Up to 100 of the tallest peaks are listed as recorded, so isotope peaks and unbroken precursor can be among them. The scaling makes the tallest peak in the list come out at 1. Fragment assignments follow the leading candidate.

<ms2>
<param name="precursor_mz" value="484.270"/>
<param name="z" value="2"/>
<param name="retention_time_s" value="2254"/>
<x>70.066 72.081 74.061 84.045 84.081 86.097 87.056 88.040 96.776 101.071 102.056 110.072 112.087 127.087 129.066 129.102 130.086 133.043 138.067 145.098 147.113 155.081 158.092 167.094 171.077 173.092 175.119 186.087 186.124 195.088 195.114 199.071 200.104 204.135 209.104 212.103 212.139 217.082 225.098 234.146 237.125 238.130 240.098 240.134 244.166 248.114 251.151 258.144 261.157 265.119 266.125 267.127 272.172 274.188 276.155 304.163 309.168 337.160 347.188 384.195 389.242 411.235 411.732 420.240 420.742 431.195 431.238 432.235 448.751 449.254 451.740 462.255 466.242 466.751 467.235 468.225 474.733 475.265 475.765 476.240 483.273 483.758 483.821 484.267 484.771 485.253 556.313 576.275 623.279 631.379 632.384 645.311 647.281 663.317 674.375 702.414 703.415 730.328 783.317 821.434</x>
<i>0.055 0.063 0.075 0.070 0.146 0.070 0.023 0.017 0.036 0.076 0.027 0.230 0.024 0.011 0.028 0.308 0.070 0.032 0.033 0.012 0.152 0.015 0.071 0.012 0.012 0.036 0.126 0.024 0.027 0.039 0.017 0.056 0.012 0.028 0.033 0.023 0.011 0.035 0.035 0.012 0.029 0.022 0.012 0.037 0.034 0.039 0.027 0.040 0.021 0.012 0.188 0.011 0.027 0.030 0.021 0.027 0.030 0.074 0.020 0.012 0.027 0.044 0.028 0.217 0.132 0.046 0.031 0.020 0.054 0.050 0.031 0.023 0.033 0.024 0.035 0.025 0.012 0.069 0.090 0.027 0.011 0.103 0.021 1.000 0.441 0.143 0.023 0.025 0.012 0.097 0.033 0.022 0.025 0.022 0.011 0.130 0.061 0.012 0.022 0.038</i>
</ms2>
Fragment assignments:
- y1, 147.113
- y2, 276.155
- y3, 389.242
- y6, 631.379
- y7, 702.414
- y8^2, 420.240
- y9^2, 448.751
- b2, 129.066
- b3, 266.125
- b4, 337.160
- b9, 821.434
- y1-18, 129.102
- y1-17, 130.086
- y2-18, 258.144
- y8-18^2, 411.235
- y8-17^2, 411.732
- b3-18, 248.114
- b8-18, 674.375
- a2, 101.071
- a4, 309.168
- prec-18^2, 475.265
- prec^2, 484.267
- internal GH-28, 167.094
- internal AGG, 186.087
- internal GK, 186.124
- internal GH, 195.088
- internal HA, 209.104
- imm. E-18, 84.045
- imm. K-17, 84.081
- imm. L/I, 86.097
- imm. E, 102.056
- imm. H, 110.072
- b3 iso1, 267.127
- y8^2 iso1, 420.742
- y9^2 iso1, 449.254
- prec^2 iso1, 484.771
- y6 iso1, 632.384
- y7 iso1, 703.415
Potential peptides:
1. AGHAGGKLEK - high, 99%
Molecular formula: C41H70N14O13
Calculated monoisotopic mass: 966.5247 Da
Matched intensity: 67%
Backbone bonds with an ion: 7 of 9
Measured neutral mass: 966.525 Da
Termini: one end was not made by the enzyme

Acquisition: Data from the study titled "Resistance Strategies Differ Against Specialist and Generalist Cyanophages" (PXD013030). The sample: organism: Synechococcus; treatment: cyanophage infection. The protease used was trypsin. The instrument in this experiment was Q Exactive; ions were fragmented by HCD.